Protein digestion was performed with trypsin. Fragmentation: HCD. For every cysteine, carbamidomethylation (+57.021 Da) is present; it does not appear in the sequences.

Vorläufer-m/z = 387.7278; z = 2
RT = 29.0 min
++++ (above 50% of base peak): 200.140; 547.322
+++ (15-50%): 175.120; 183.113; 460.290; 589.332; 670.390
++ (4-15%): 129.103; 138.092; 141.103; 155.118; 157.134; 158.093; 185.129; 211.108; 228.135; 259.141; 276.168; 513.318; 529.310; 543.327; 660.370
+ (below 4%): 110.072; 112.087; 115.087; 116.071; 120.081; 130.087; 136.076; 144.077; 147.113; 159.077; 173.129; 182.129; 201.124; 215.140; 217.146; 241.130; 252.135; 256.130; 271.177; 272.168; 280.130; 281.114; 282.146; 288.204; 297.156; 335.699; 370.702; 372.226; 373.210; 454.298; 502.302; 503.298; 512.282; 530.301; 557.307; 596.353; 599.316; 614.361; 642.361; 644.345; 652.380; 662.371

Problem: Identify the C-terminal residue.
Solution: R (arginine).

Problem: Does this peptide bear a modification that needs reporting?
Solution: No, none to report.

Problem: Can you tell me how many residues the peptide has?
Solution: Residue count: 7.

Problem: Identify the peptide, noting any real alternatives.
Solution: NLSALTR 0.90

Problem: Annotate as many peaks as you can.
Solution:
112.087  imm(R-NH3)
157.134  int AL-CO
158.093  y1-NH3
159.077  int SA
173.129  int LS-CO
175.120  y1
183.113  int LS-H2O
185.129  int AL
200.140  a2
201.124  int LS
211.108  b2-NH3
215.140  int LT
228.135  b2
259.141  y2-NH3
276.168  y2
297.156  b3-H2O
372.226  y3-NH3
373.210  int SALT
460.290  y4
529.310  y5-H2O
530.301  y5-NH3
547.322  y5

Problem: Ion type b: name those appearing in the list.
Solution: b2.

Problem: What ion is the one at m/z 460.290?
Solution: The peak at m/z 460.290 is y4: the last 4 residues (ALTR), charge 1+.